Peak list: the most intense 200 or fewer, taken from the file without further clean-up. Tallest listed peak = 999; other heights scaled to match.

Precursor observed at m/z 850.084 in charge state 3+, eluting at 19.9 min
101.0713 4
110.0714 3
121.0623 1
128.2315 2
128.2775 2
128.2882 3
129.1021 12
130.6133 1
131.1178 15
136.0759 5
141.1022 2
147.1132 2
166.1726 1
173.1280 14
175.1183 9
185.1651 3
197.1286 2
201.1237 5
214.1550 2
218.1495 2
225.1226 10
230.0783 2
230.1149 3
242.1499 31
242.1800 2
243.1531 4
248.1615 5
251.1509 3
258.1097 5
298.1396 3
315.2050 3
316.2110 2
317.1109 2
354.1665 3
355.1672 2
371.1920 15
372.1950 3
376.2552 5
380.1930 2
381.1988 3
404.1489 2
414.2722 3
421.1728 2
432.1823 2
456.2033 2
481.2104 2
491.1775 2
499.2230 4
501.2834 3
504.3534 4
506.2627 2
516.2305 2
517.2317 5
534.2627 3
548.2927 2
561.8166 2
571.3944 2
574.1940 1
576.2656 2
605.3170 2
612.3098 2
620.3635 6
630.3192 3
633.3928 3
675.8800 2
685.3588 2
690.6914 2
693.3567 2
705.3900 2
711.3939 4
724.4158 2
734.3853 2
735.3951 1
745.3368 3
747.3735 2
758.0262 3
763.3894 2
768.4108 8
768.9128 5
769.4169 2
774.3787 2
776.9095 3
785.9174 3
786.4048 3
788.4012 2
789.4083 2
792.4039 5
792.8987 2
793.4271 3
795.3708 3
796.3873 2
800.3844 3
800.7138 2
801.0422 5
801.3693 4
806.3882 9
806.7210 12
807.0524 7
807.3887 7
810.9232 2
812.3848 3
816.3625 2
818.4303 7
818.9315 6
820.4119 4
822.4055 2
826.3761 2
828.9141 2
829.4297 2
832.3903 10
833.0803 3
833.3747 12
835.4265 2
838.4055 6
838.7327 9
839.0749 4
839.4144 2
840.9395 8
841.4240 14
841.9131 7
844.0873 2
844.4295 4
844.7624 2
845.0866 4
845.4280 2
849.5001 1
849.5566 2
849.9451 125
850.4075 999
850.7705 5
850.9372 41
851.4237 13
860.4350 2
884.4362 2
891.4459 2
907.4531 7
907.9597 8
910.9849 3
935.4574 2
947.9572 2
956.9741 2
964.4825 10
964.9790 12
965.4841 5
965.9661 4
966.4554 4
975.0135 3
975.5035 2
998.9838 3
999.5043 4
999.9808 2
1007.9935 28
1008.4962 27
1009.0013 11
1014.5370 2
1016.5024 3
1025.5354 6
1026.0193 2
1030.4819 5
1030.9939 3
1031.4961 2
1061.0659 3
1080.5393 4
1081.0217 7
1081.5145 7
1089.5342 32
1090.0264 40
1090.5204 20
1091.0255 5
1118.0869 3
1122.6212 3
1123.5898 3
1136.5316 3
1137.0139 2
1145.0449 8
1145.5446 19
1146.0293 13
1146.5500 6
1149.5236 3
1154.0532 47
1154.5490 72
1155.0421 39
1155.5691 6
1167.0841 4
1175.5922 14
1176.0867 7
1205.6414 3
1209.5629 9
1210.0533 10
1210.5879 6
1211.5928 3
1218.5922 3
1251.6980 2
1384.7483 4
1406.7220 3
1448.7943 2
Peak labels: y1 +K = 147.1132 | y2 +T = 248.1615 | y3 +K = 376.2552 | y4 +K = 504.3534 | y5 +E = 633.3928 | y9 = 1122.6212 | y9++ = 561.8166 | y11++ +VE = 675.8800 | y13++ +GQ = 768.4108 | y15++ +DY = 907.4531 | y16++ +N = 964.4825 | y17++ +S = 1007.9935 | y18++ +Y = 1089.5342 | y19++ +E = 1154.0532 | y20+++ +Q = 812.3848 | b2 +LQ = 242.1499 | b3 +E = 371.1920 | b4 +Y = 534.2627 | y1-H2O = 129.1021 | y14-H2O++ = 840.9395 | y14-NH3++ = 841.4240 | y17-H2O++ = 998.9838 | y18-H2O++ = 1080.5393 | y18-NH3++ = 1081.0217 | y19-H2O++ = 1145.0449 | y19-NH3++ = 1145.5446 | y20-NH3++ = 1209.5629 | b2-NH3 = 225.1226 | b3-NH3 = 354.1665 | b4-NH3 = 517.2317 | a2 = 214.1550 | a4 = 506.2627 | p-H2O+++ = 844.0873 | internal ND = 230.0783 | internal QE-CO = 230.1149 | internal QE = 258.1097 | internal SND = 317.1109 | internal QEY = 421.1728 | immonium Q = 101.0713 | immonium Y = 136.0759 | b2 isotope = 243.1531 | b3 isotope = 372.1950 | y13++ isotope = 768.9128 | y13++ 2nd isotope = 769.4169 | p-H2O+++ isotope = 844.4295 | p-H2O+++ 2nd isotope = 844.7624 | y15++ isotope = 907.9597 | y16++ isotope = 964.9790 | y16++ 2nd isotope = 965.4841 | y17++ isotope = 1008.4962 | y17++ 2nd isotope = 1009.0013 | y18-NH3++ isotope = 1081.5145 | y18++ isotope = 1090.0264 | y18++ 2nd isotope = 1090.5204 | y18++ 3rd isotope = 1091.0255 | y19++ isotope = 1154.5490 | y19++ 2nd isotope = 1155.0421
Candidate: LQEYSNDYGQVEGRFEEKKTK
Confidence in the match: confident, 99%
Modifications: none
Monoisotopic mass: 2547.2241 Da
Backbone bonds with an ion: 14 of 20
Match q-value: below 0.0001
Protein: Ferredoxin (Amuc_1611, B2ULY7)
Location: 130-150
Taxon: Akkermansia muciniphila
Neutral mass: 2547.230 Da

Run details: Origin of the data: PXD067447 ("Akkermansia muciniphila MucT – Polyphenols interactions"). Source organism: Akkermansia muciniphila ATCC BAA-835. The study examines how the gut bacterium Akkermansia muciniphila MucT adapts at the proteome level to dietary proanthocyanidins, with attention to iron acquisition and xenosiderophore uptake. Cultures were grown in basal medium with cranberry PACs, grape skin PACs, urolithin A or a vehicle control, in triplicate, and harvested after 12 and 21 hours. Sample conditions: strain: MucT (ATCC BAA-835); material: cells; medium: basal medium; treatment: vehicle control; time: 21 h. Digestion protease: trypsin. Acquisition details: instrument Orbitrap Exploris 480, fragmentation HCD.